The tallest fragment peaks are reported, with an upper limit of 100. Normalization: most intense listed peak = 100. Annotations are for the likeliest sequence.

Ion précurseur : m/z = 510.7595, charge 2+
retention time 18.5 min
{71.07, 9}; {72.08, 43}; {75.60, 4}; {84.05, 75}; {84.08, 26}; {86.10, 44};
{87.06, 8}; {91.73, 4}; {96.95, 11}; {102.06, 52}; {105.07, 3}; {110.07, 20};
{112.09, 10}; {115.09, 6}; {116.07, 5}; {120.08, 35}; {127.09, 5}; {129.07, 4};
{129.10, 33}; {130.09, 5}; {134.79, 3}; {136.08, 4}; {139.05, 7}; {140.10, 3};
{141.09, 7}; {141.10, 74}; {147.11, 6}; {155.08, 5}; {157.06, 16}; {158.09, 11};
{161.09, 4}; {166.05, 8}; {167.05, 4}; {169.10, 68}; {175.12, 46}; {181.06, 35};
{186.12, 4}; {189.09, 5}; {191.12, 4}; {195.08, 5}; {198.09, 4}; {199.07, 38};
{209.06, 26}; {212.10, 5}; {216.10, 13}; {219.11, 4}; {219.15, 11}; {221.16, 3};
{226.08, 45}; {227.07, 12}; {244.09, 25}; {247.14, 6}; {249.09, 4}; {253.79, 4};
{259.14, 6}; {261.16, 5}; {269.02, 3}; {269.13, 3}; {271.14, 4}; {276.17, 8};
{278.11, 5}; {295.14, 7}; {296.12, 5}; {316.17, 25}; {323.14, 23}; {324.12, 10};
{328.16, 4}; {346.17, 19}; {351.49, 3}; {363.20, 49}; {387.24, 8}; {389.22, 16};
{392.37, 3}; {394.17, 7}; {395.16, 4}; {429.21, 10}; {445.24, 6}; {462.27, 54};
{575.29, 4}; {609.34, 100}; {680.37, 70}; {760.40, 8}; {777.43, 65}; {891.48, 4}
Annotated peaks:
72.08	V immonium
84.05	E-H2O immonium
87.06	N immonium
102.06	a1
112.09	R-NH3 immonium
120.08	F immonium
141.10	int(PA-CO)
158.09	y1-NH3
161.09	int(ST-CO)
169.10	int(PA)
175.12	y1
189.09	int(ST)
191.12	int(AF-CO)
212.10	int(NP)
216.10	a2
219.11	int(AF)
219.15	int(FV-CO)
226.08	b2-H2O
227.07	b2-NH3
244.09	b2
247.14	int(FV)
259.14	y2-NH3
276.17	y2
316.17	int(PAF)
323.14	b3-H2O
324.12	b3-NH3
346.17	y3-NH3
363.20	y3
389.22	y7^2
394.17	b4-H2O
395.16	b4-NH3
445.24	y4-NH3
462.27	y4
609.34	y5
680.37	y6
760.40	y7-NH3
777.43	y7
891.48	y8
Assignment: ENPAFVSTR [confident, 99%]
Chemical formula: C44H69N13O15
Explained intensity: 71%
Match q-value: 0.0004
Residues the ladder does not order: none

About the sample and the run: Protease used: trypsin. Ion dissociation was performed by HCD.